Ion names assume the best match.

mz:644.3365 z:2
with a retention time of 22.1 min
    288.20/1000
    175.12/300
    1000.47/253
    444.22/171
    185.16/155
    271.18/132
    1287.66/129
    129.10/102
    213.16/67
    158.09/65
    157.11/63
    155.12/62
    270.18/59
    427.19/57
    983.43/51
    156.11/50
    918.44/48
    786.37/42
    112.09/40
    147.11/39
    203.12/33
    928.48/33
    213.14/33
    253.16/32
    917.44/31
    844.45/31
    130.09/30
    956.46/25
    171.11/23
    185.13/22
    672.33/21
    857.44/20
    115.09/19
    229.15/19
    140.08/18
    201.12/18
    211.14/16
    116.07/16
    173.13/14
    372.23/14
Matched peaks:
* 175.12 = y(1) +R
* 288.20 = y(2) +I
* 844.45 = y(7)
* 444.22 = b(4)
* 672.33 = b(6) +VE
* 786.37 = b(7) +N
* 1000.47 = b(9) +VD
* 157.11 = y(1)-H2O
* 158.09 = y(1)-NH3
* 271.18 = y(2)-NH3
* 427.19 = b(4)-NH3
* 983.43 = b(9)-NH3
* 1287.66 = p
* 112.09 = R-NH3 immonium
Proposed sequence: RTADVENVDIR [secure, 99%]
Chemical formula: C52H90N18O20
Theoretical neutral mass: 1286.6579 Da
Error: +0.4 ppm
Share of listed intensity explained: 70%
Backbone bonds with an ion: 5 of 10
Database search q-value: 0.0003
Species: Priestia megaterium
Measured neutral mass: 1286.658 Da

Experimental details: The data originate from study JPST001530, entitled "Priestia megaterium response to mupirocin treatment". The material is from Priestia megaterium NBRC 15308 = ATCC 14581. The sample: strain: NBRC 15308 (ATCC 14581). Proteins were proteolysed with trypsin. Recorded on Q Exactive.